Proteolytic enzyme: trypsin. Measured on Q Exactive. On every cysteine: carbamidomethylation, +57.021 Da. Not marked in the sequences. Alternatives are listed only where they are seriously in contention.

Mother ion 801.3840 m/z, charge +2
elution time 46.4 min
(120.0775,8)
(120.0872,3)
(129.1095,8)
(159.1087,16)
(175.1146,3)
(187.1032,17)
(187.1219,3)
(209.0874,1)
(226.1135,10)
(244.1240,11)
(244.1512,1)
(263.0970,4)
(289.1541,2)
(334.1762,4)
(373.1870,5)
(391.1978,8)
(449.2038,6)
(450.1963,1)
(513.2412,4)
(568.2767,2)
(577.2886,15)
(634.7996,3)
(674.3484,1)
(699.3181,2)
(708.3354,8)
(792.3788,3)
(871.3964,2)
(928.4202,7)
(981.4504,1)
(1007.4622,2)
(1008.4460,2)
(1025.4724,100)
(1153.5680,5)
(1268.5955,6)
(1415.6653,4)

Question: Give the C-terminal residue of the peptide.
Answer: Arginine [R].

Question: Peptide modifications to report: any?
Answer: The answer is no.

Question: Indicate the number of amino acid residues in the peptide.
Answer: It has 14 residues.

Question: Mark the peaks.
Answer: 568.2767 y4+ | 699.3181 y5+ +M | 871.3964 y7+ +AT | 928.4202 y8+ +G | 1025.4724 y9+ +P | 513.2412 y9++ | 1153.5680 y10+ +K | 1268.5955 y11+ +D | 634.7996 y11++ | 1415.6653 y12+ +F | 708.3354 y12++ | 334.1762 b3+ +SVF | 449.2038 b4+ +D | 674.3484 b6+ +KP | 450.1963 y3-NH3+ | 1007.4622 y9-H2O+ | 1008.4460 y9-NH3+ | 792.3788 precursor-H2O++ | 391.1978 internal-FDK

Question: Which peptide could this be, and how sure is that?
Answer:
  SVFDKPGATMTYER, very strong

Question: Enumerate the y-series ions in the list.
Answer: y4, y5, y7, y8, y9, y10, y11 and y12.